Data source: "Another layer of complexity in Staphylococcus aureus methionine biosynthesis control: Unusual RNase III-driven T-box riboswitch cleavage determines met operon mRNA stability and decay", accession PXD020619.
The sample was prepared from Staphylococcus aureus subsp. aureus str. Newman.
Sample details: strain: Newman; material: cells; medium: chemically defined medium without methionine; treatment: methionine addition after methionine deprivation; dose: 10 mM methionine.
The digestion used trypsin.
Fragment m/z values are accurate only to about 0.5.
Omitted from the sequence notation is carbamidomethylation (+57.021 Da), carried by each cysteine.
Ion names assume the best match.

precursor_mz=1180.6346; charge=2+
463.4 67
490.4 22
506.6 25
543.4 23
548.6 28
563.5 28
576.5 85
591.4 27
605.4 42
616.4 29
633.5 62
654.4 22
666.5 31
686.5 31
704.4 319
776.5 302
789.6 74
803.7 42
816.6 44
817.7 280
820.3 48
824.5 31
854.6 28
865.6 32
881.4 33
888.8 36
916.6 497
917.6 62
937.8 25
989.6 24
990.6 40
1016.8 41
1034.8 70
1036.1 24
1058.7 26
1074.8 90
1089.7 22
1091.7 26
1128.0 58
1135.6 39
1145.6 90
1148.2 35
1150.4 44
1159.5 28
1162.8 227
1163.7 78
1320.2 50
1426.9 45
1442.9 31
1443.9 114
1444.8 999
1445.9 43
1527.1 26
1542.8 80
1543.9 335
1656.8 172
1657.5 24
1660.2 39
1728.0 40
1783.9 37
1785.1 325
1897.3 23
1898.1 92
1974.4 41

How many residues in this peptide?
22 residues.

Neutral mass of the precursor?
2359.255 Da, calculated as (m/z − 1.00728) × 2.

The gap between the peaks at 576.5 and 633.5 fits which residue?
The spacing of 57.0 matches glycine (G), whose residue mass is 57.0.

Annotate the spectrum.
917.6 -> y8+ | 1145.6 -> y10+ | 1444.8 -> y13+ | 1543.9 -> y14+ | 1656.8 -> y15+ | 1728.0 -> y16+ | 1785.1 -> y17+ | 1898.1 -> y18+ | 1074.8 -> y20++ | 463.4 -> b4+ | 576.5 -> b5+ | 633.5 -> b6+ | 704.4 -> b7+ | 817.7 -> b8+ | 916.6 -> b9+ | 1443.9 -> b14+ | 1660.2 -> b16+ | 686.5 -> b7-H2O+ | 1527.1 -> b15-H2O+ | 548.6 -> a5+ | 789.6 -> a8+ | 888.8 -> a9+ | 1445.9 -> y13+ 13C

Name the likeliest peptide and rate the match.
1. VIHLIGAIVPTTEVTDNAEMTK[Label:13C(6)15N(2)] [99%]

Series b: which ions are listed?
b4, b5, b6, b7, b8, b9, b14 and b16.

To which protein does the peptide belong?
D-alanine--D-alanyl carrier protein ligase (dltA, A6QFE3), residues 420 to 441.